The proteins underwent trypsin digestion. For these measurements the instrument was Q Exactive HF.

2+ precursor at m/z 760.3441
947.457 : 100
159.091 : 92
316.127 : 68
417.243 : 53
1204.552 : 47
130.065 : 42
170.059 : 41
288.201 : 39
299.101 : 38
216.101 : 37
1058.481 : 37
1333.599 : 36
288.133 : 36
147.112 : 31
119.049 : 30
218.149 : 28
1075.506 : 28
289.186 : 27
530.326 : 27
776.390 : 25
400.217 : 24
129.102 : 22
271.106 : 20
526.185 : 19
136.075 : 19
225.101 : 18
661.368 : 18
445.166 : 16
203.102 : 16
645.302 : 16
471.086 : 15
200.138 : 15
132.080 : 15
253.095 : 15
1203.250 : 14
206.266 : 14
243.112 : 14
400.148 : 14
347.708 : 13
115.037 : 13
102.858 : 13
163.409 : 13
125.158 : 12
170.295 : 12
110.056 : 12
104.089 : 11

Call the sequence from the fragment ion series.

The precursor at m/z 760.3441, charge 2+, has a neutral mass of 1518.674 Da.

Starting from water plus a proton (19.018), the y series reads from the C-terminus:
y1 147.112: +128.094 = K
y2 218.149: +71.037 = A
y3 289.186: +71.037 = A
y4 417.243: +128.057 = Q
y5 530.326: +113.083 = L/I
y6 661.368: +131.042 = M
y7 776.390: +115.022 = D
y9 947.457: +171.067 = a gap that could be G + N
y10 1075.506: +128.049 = Q
y11 1204.552: +129.046 = E
y12 1333.599: +129.047 = E
Gap from the last y ion to MH+: 186.08 = W

b series (read from the N-terminus; start 1.007, a proton):
b2 316.127: +315.120 = a gap that could be E + W
b3 445.166: +129.039 = E

What the steps support is WEEQ<171.067>DMLQAAK; they leave the rest open. I and L are not distinguished.

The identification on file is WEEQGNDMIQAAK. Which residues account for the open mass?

The gap of 171.067 is GN, calculated 171.064.
Total: 1518.677 Da calculated, 1518.674 Da from the precursor.

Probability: 99%
What each peak is: 129.102 = y1-H2O+; 147.112 = y1+; 159.091 = imm(W); 200.138 = y2-H2O+; 218.149 = y2+; 288.133 = a2+; 289.186 = y3+; 316.127 = b2+; 400.217 = y4-NH3+; 417.243 = y4+; 445.166 = b3+; 530.326 = y5+; 661.368 = y6+; 776.390 = y7+; 947.457 = y9+; 1058.481 = y10-NH3+; 1075.506 = y10+; 1204.552 = y11+; 1333.599 = y12+